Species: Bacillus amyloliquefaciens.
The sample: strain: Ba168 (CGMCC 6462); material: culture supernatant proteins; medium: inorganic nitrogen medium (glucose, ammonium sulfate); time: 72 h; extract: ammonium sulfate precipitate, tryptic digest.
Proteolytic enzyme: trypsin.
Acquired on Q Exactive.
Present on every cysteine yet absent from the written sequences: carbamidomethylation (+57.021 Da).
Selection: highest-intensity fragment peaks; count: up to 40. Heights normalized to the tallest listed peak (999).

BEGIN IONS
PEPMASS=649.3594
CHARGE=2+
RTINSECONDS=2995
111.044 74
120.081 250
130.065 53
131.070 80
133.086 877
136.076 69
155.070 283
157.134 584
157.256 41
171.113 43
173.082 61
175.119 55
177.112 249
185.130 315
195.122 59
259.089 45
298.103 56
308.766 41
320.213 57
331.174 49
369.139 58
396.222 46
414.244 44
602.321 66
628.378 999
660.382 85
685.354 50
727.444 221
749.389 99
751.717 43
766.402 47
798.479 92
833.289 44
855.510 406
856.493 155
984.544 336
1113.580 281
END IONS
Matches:
* AIEEGAVPVLSGR	99%
Modifications: none | Formula: C56H96N16O19 | Backbone bonds with an ion: 7 of 12 | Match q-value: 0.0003 | Precursor neutral mass: 1296.704 Da
Explained peaks: 628.378 [y6+], 157.134 [a2+], 855.510 [y9+], 984.544 [y10+], 185.130 [b2+], 1113.580 [y11+], 727.444 [y7+], 749.389 [b8-H2O+], 798.479 [y8+], 175.119 [y1+], 414.244 [y4-H2O+], 171.113 [internal AV]